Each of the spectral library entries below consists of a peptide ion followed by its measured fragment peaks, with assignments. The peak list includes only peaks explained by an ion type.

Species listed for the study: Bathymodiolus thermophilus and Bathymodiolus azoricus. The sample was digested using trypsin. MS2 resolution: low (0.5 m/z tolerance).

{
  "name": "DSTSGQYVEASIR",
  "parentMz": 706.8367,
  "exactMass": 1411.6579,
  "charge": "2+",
  "peak_mz": [373.21,375.26,446.30,555.35,559.30,560.30,575.32,605.95,674.43,675.44,697.95,721.34,739.43,740.47,820.34,837.52,965.48,966.66,967.50,968.53,1005.54,1020.43,1022.49,1023.39,1038.49,1109.49,1110.60],
  "intensity": [975,2273,3379,1163,1503,707,6074,5489,9480,1917,10000,1003,7654,2775,1026,7066,2654,828,3769,2293,769,719,4193,1594,1970,2592,1194],
  "ann": ["b4-H2O","y3","y4","y10++","b6-NH3","b6-NH3 isotope","y5","y11++","y6","y6 isotope","parent-H2O++","b7-H2O","b7","b7 isotope","b8-H2O","y7","y8","y8 isotope","b9","b9 isotope","y9-NH3","b10-H2O","y9","y9 isotope","b10","y10","y10 isotope"]
}
Conf.: 0.99

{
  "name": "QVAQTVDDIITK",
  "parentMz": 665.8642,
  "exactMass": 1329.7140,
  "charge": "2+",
  "peak_mz": [248.17,361.31,457.31,474.32,507.88,511.20,589.31,657.03,704.41,705.38,803.47,804.46,904.48,905.47,1103.60,1104.59],
  "intensity": [144,354,232,394,275,294,260,10000,1166,315,800,191,1392,453,918,514],
  "ann": ["y2","y3","y4-NH3","y4","y9-H2O++","b5-NH3","y5","parent-H2O++","y6","y6 isotope","y7","y7 isotope","y8","y8 isotope","y10","y10 isotope"]
}
Conf.: 0.99